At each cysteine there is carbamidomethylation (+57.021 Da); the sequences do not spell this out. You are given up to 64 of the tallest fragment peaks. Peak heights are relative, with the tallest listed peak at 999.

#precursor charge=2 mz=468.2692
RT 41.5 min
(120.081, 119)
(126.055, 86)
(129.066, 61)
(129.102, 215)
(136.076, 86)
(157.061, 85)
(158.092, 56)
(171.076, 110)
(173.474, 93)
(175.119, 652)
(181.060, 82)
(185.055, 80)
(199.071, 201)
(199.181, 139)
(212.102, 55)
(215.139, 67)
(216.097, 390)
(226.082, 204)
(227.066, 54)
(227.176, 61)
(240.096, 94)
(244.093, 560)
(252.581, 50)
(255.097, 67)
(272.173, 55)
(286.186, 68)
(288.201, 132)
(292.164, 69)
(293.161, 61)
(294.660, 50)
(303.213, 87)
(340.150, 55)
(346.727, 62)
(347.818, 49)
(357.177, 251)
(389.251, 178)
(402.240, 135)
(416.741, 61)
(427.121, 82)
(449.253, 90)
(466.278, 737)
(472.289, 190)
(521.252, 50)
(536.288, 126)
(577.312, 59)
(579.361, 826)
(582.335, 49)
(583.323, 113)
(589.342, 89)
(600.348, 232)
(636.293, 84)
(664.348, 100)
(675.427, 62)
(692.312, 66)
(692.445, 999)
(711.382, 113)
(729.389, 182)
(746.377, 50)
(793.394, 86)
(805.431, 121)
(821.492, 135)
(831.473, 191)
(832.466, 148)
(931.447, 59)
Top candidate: DQLPPLPR, probability 0.80
Neutral mass: 934.524 Da
Fragment ions:
ion	m/z
y6	692.445
y5	579.361
y1	175.119
b2	244.093
a2	216.097
b3	357.177
b2-H2O	226.082
y7-NH3++	402.240
y6++	346.727
y1-NH3	158.092
b3-NH3	340.150
y2	272.173
b2-NH3	227.066

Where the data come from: The biological source of the sample is Mus musculus. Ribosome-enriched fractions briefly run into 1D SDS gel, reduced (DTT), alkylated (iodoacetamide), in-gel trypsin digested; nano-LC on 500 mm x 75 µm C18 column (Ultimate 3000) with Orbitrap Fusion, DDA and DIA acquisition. Sample details: strain: CD-1 IGS. Enzyme used for proteolysis: trypsin. The instrument used was Orbitrap Fusion.